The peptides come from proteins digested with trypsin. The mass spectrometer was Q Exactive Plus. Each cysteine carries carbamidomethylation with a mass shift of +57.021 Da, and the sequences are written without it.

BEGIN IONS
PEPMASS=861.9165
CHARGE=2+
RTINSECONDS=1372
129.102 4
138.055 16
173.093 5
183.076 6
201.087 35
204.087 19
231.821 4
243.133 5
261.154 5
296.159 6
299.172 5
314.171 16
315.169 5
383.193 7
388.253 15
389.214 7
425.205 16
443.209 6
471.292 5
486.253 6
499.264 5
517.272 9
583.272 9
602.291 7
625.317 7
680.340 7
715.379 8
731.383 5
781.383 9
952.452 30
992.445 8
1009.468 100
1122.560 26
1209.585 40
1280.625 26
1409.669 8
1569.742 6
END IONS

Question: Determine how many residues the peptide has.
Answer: Number of residues: 16.

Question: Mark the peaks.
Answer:
261.154	y2
389.214	y3
517.272	y4
680.340	y5
781.383	y6
952.452	y8
1009.468	y9
1122.560	y10
1209.585	y11
1280.625	y12
1409.669	y13
201.087	b2
314.171	b3
443.209	b4
129.102	y1-H2O
499.264	y4-H2O
992.445	y9-NH3
183.076	b2-H2O
296.159	b3-H2O
425.205	b4-H2O
583.272	b6-H2O
173.093	a2
243.133	int IE
315.169	int SIGG

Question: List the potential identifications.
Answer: EAIEASIGGNTYQQNK (confident, 99%)

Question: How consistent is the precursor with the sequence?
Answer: m/z calculated: 861.9183. Resulting error: -2.1 ppm.

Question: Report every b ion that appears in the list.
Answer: b2, b3 and b4.

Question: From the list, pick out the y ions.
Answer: y2, y3, y4, y5, y6, y8, y9, y10, y11, y12 and y13.